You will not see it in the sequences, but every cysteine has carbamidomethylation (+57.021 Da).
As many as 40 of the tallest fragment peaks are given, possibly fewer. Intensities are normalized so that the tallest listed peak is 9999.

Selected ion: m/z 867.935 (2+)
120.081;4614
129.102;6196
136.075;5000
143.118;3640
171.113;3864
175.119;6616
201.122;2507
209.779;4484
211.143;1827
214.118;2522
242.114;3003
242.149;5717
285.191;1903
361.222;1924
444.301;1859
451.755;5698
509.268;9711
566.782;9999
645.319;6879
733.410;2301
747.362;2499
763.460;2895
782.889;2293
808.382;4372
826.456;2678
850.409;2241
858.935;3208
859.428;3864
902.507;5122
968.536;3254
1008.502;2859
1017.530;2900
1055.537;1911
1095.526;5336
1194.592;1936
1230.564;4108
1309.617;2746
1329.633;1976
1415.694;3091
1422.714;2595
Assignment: GLAFVDDDSLEEIRR
Estimated probability: 99%
PTMs: none | Molecular formula: C74H119N21O27 | Residues whose order the peaks leave open: G1-L2, F4-D6, S9-E12, I13-R14
Fragment assignments: 120.081 immonium F | 143.118 a2 | 171.113 b2 | 175.119 y1 | 201.122 SL internal | 242.149 b3 | 444.301 y3 | 451.755 y7^2+ | 509.268 y8^2+ | 566.782 y9^2+ | 747.362 y12^2+ | 782.889 y13^2+ | 858.935 precursor-H2O^2+ | 859.428 precursor-NH3^2+ | 902.507 y7 | 1017.530 y8 | 1230.564 y10-NH3 | 1329.633 y11-NH3

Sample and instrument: Taxon: Toxoplasma gondii GT1. Proteins were cut into peptides with trypsin. The data come from Q Exactive.